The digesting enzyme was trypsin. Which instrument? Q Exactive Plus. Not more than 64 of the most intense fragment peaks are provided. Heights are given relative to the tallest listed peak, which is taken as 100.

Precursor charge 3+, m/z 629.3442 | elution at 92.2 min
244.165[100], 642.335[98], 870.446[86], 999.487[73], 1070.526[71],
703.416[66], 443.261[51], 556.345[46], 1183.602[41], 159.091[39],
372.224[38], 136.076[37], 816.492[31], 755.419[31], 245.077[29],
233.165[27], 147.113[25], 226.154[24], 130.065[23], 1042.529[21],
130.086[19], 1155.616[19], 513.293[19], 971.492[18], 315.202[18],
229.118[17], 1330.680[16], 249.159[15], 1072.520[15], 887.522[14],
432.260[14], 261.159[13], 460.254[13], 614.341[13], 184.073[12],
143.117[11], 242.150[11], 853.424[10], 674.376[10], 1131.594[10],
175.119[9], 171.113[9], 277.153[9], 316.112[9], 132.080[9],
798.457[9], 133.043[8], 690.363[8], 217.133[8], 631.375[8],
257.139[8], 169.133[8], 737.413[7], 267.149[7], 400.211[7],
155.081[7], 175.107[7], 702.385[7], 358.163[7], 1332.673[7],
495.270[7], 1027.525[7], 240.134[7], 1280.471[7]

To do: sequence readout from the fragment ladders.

At charge 3+, a precursor m/z of 629.3442 gives a neutral mass of 1885.011 Da.

For the y series, read from the C-terminus and start from water plus a proton (19.018):
y1 147.113: +128.095 = K
y2 244.165: +97.052 = P
y3 315.202: +71.037 = A
y4 372.224: +57.022 = G
y5 443.261: +71.037 = A
y6 556.345: +113.084 = L/I
y7 703.416: +147.071 = F
y8 816.492: +113.076 = L/I
y? 1131.594: +315.102 = a gap that may be E + W (this step gives no order)
From the last y ion up to MH+: 754.42 = an unread stretch

We read the b series from the N-terminus, starting from a proton (1.007):
b? 400.211: +399.204 = an unread stretch
b? 513.293: +113.082 = L/I
b? 642.335: +129.042 = E
b? 755.419: +113.084 = L/I
b? 870.446: +115.027 = D
b? 999.487: +129.041 = E
b? 1070.526: +71.039 = A
b? 1183.602: +113.076 = L/I
b? 1330.680: +147.078 = F

Reading, N- to C-terminus: <gap 399.204>LELDEALFLAGAPK (unresolved stretches are given as masses). L stands for leucine or isoleucine, which have the same mass.

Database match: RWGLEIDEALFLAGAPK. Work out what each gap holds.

- RWG: calculated 399.202, observed 399.204
Total: 1885.010 Da calculated, 1885.011 Da from the precursor.

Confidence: near certain, 99%
Peak labels: 147.113 = y1 +K; 244.165 = y2 +P; 315.202 = y3 +A; 372.224 = y4 +G; 443.261 = y5 +A; 556.345 = y6 +L; 703.416 = y7 +F; 816.492 = y8 +L; 1131.594 = y11 +DEA; 400.211 = b3 +RWG; 513.293 = b4 +L; 642.335 = b5 +E; 755.419 = b6 +I; 870.446 = b7 +D; 999.487 = b8 +E; 1070.526 = b9 +A; 1183.602 = b10 +L; 1330.680 = b11 +F; 130.086 = y1-NH3; 226.154 = y2-H2O; 737.413 = b6-H2O; 853.424 = b7-NH3; 614.341 = a5; 971.492 = a8; 1042.529 = a9; 1155.616 = a10; 143.117 = int. GL-CO; 171.113 = int. GL; 229.118 = int. ID; 233.165 = int. LF-CO; 242.150 = int. LAG; 245.077 = int. DE; 261.159 = int. LF; 316.112 = int. DEA; 358.163 = int. EID; 159.091 = immonium W